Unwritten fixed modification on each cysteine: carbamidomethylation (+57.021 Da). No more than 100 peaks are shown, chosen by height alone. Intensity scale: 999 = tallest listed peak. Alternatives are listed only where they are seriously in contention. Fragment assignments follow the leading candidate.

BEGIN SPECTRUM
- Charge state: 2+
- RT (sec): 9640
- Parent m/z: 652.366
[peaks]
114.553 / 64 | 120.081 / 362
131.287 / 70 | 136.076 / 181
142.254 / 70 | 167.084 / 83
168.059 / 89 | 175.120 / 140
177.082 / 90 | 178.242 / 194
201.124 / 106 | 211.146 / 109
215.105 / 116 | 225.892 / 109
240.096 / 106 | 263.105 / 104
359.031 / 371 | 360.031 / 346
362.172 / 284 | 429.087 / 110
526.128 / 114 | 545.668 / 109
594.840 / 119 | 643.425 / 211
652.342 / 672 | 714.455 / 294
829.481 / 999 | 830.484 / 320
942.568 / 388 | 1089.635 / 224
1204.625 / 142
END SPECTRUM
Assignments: immonium F 120.081, y(1) 175.120, b(2) 215.105, int. DF 263.105, b(3) 362.172, y(6) 714.455, y(7) 829.481, y(7) M+1 830.484, y(8) 942.568, y(9) 1089.635
Shortlist:
#1 VDFIDAIELIR [near certain]
PTMs: none
Formula: C60H98N14O18
Calculated mass: 1302.7184 Da
Explained intensity: 48%
Cleavages seen: 5 of 10
Protein's organism: Caenorhabditis elegans

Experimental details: Sample species: Caenorhabditis elegans. Sample conditions: material: whole body; genotype: wild type; treatment: Pseudomonas lurida MYb11; time: 12 h post L4 (young adult); medium: peptone-free medium plates. Digestion protease: trypsin. MS/MS on Orbitrap Fusion Lumos, fragmentation by HCD.